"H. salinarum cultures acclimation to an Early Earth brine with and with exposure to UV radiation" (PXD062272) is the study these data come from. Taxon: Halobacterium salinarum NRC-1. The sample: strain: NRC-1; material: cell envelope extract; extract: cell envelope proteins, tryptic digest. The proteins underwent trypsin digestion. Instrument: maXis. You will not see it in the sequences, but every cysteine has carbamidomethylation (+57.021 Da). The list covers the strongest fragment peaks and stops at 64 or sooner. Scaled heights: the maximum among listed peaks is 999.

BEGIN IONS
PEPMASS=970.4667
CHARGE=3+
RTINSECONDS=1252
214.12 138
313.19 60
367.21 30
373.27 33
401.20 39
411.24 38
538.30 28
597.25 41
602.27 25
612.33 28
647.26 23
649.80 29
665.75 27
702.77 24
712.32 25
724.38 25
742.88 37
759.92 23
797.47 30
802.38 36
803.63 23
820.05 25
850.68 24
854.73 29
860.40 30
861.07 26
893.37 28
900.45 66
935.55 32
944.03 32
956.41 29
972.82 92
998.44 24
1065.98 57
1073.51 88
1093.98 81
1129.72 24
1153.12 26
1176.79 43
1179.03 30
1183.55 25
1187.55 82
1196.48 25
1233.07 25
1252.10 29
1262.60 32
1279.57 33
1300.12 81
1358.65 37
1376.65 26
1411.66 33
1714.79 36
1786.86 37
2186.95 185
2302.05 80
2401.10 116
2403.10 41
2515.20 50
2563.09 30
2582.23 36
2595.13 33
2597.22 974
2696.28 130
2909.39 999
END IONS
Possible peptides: {"GGVVPVTLGNDDADEIGLNPHDWTVYR": "very likely"}
Modified residues: none; Elemental formula: C128H193N35O43; Error: -7.2 ppm; Share of listed intensity explained: 62%; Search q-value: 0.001; Source protein: Uncharacterized protein (VNG_0404H, Q9HS51); Taxon: Halobacterium salinarum
Peak identities:
2909.39: prec+
2597.22: y23+
2186.95: y19+
214.12: b3+
2696.28: y24+
2401.10: y21+
1073.51: y8+
1187.55: y9+
1093.98: y19++
313.19: b4+
1714.79: y14+
538.30: y4+
724.38: y5+